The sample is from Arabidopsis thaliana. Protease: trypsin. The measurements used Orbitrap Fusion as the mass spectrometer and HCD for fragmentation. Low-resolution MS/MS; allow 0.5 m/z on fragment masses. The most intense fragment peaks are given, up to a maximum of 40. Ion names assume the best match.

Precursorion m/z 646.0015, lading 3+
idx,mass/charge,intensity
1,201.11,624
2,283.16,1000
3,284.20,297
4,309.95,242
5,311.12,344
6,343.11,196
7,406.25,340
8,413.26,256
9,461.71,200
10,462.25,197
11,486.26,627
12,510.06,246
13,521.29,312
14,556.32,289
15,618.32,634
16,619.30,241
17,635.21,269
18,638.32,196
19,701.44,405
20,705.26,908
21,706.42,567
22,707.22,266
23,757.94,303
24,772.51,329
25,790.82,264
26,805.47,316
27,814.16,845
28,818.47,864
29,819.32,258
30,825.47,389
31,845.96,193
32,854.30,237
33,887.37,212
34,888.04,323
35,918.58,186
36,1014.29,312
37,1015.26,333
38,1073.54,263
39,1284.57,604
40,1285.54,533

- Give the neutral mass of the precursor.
  By the relation M = (m/z − 1.00728) × 3, M is 1934.983 Da.

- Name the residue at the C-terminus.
  R, that is, arginine.

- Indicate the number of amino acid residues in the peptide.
  A total of 18 residues.

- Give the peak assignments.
  406.25 is y4, 521.29 is y5, 618.32 is y6, 309.95 is y6++, 705.26 is y7, 818.47 is y8, 556.32 is y11++, 790.82 is y15++, 854.30 is y16++, 825.47 is b7, 413.26 is b7++, 461.71 is b8++, 510.06 is b9++, 201.11 is a2, 619.30 is y6 iso1, 819.32 is y8 iso1

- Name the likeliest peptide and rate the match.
  DLQKPWGPPVISPDSGSR (0.99)